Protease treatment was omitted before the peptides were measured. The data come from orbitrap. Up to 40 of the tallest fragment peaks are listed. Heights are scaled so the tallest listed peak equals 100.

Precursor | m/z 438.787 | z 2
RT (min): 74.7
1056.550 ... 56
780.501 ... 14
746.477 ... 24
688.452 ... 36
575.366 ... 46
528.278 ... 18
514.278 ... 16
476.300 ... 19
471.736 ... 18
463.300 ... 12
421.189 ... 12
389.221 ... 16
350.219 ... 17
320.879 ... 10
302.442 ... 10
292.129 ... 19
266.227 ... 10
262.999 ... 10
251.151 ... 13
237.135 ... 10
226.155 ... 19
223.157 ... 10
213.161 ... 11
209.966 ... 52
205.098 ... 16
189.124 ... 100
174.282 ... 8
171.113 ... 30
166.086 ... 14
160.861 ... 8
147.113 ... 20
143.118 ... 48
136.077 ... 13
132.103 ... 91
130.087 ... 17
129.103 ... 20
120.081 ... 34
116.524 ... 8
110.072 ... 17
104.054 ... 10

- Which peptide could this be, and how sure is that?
  KPHLVLGL 0.99

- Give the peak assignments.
  Imm-H at 110.07, y1 at 132.10, y2-H2O at 171.11, y2 at 189.12, b2 at 226.16, internal-HLV at 350.22, b4 at 476.30, b5 at 575.37, b6 at 688.45